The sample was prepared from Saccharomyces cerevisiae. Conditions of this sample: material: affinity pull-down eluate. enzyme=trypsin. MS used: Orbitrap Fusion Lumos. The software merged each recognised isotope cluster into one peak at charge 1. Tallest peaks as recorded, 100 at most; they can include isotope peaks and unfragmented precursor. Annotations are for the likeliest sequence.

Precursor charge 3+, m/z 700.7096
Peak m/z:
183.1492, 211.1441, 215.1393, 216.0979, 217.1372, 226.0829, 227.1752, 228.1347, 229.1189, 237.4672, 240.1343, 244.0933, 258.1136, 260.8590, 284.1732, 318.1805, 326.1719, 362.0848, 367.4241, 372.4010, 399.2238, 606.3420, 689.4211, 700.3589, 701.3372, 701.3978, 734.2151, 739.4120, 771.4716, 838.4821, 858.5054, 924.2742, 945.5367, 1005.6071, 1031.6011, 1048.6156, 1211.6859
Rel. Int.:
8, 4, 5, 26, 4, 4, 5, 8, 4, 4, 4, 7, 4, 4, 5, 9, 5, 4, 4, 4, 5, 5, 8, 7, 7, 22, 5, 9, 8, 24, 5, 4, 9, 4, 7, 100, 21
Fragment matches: y2 = 284.1732, y6 = 739.4120, y7 = 838.4821, y9 = 1048.6156, y10 = 1211.6859, y10(2+) = 606.3420, b2 = 216.0979, y9-NH3 = 1031.6011, internal PI-CO = 183.1492, internal PI = 211.1441, internal NE-H2O = 226.0829, internal LL = 227.1752, internal NL = 228.1347, internal DL = 229.1189, internal NE = 244.0933, internal GFL = 318.1805
Best match: TNLNEGFLYPIVDLLNHK (90%)
Elemental formula: C97H150N24O28 | Precursor error: +0.9 ppm | Share of listed intensity explained: 66% | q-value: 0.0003 | Protein: Protein-lysine N-methyltransferase EFM1 (EFM1, P38732) | Protein positions: 229-246 | Organism: Saccharomyces cerevisiae | Precursor neutral mass: 2099.107 Da